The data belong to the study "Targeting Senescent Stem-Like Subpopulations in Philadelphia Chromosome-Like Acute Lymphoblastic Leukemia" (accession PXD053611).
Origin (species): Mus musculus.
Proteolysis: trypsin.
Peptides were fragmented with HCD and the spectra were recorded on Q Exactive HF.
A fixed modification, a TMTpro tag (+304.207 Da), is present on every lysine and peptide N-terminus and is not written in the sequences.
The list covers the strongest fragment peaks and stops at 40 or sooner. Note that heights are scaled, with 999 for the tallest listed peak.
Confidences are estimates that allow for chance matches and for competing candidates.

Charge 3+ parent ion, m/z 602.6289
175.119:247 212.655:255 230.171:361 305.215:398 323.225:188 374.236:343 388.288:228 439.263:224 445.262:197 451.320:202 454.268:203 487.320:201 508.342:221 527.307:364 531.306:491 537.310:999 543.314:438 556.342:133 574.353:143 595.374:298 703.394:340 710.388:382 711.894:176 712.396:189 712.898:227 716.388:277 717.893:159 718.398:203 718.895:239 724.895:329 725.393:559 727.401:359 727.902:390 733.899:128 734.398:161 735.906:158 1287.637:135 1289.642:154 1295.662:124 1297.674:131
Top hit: S[+79.9663]ISESS[+79.9663]RSGK - 40%; or S[+79.9663]ISES[+79.9663]SRSGK - 35%; or SIS[+79.9663]ESS[+79.9663]RSGK - 5%; or SIS[+79.9663]ES[+79.9663]SRSGK - 5%
Fragment assignments under the best match:
305.22 whole tag
451.32 y1+
454.27 y6-H3PO4++
487.32 b2-H3PO4+
508.34 y2+
574.35 b3-H3PO4+
595.37 y3+
703.39 b4-H3PO4+